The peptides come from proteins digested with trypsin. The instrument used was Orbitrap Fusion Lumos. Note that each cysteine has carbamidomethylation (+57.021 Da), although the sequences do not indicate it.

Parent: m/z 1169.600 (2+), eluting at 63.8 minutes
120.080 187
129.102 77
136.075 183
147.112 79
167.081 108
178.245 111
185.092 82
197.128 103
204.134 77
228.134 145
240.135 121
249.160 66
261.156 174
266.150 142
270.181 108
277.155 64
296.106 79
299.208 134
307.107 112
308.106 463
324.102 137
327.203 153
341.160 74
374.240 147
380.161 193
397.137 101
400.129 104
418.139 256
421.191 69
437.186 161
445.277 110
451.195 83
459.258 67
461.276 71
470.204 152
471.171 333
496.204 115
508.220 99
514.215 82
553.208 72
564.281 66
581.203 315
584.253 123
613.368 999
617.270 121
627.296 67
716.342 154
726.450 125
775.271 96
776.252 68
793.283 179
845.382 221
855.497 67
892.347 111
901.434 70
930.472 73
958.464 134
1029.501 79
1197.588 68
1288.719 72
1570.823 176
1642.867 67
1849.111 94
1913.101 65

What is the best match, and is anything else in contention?
FCYILAPWGEFVEIPAALGGK 99%

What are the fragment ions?
Imm-F (120.08); y_1-H2O (129.10); Imm-Y (136.08); y_1 (147.11); y_2 (204.13); int(LGG) (228.13); int(PAA) (240.14); y_3 (261.16); b_2 (308.11); int(PWG) (341.16); y_4 (374.24); int(CYI) (437.19); y_5 (445.28); int(YILA) (461.28); int(PWGE) (470.20); b_3 (471.17); b_4 (584.25); y_7 (613.37); int(PWGEF) (617.27); int(PWGEFV) (716.34); y_8 (726.45); y_9 (855.50); y_15 (1570.82)

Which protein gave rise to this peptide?
Oxaloacetate decarboxylase (CUB97_02835, A0A2M8M7V3), residues 545 to 565 (shared; other genes: 8).

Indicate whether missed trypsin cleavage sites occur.
No.

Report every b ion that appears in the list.
b2, b3 and b4.